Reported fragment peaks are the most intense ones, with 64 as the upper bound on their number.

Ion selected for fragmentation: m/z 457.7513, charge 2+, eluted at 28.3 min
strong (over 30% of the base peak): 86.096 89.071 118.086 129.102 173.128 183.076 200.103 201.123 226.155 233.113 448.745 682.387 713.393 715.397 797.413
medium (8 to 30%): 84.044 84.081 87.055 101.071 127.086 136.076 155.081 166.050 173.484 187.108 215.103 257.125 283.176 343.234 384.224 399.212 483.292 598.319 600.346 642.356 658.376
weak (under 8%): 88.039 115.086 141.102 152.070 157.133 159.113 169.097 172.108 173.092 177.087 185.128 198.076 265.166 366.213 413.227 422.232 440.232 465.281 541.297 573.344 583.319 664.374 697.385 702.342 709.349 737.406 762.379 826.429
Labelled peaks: {"118.086": "y1", "233.113": "y2", "658.376": "y6", "715.397": "y7", "422.232": "y8²⁺", "200.103": "b2", "257.125": "b3", "583.319": "b6", "682.387": "b7", "797.413": "b8", "399.212": "b8²⁺", "215.103": "y2-H2O", "697.385": "y7-H2O", "826.429": "y8-NH3", "413.227": "y8-H2O²⁺", "183.076": "b2-NH3", "664.374": "b7-H2O", "172.108": "a2", "448.745": "precursor-H2O²⁺", "127.086": "internal GP-CO", "155.081": "internal GP", "173.128": "internal TV-CO", "201.123": "internal TV", "226.155": "internal PK", "283.176": "internal GPK", "384.224": "internal GPKT", "541.297": "internal PKTVD", "84.044": "immonium Q-NH3", "84.081": "immonium K-NH3", "88.039": "immonium D", "101.071": "immonium Q"}
Putative peptide: AQGPKTVDV 99%
Chemical formula: C39H67N11O14; Calculated monoisotopic mass: 913.4869 Da; Share of listed intensity explained: 66%; Bonds covered: 6 of 8; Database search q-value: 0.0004; Taxon: Homo sapiens; Precursor neutral mass: 913.488 Da; Residues whose order the peaks leave open: P4-T6

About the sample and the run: The biological source of the sample is Homo sapiens. The sample: run type: fraction series; strain: SK-N-MC expressing HLA-A*02:01; material: cells; health: Ewing sarcoma; treatment: interferon gamma; dose: 100 IU/mL; time: 24 h; extract: HLA class I peptides (bb7.2 immunoprecipitation); fraction: 10. These are peptides measured without any protease digest. Instrument used: Orbitrap Fusion. Fragmentation used: HCD.